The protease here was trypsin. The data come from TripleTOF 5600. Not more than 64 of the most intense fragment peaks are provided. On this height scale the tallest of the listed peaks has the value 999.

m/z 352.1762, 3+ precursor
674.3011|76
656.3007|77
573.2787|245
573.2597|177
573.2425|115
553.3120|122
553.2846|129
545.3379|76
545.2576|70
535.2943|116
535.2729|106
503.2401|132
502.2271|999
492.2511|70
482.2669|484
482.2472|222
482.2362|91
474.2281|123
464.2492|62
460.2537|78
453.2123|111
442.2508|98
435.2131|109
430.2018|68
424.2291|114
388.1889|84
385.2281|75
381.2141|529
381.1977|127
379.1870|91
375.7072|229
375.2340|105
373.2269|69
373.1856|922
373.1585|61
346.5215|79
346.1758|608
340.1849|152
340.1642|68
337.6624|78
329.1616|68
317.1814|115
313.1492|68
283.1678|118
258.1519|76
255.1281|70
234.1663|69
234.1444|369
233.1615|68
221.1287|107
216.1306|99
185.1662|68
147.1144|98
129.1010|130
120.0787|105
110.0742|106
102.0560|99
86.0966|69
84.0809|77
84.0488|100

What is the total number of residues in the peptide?
Its length is 9 residues.

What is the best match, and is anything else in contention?
RTDEATFSK
Probability correct: 0.99
Lower-ranked matches: none

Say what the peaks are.
147.1144 y1; 234.1444 y2; 381.2141 y3; 482.2669 y4; 258.1519 b2; 373.1856 b3; 502.2271 b4; 573.2597 b5; 674.3011 b6; 337.6624 b6++; 129.1010 y1-H2O; 216.1306 y2-H2O; 464.2492 y4-H2O; 535.2943 y5-H2O; 656.3007 b6-H2O; 346.1758 prec-H2O+++; 84.0809 imm. K-NH3; 102.0560 imm. E; 120.0787 imm. F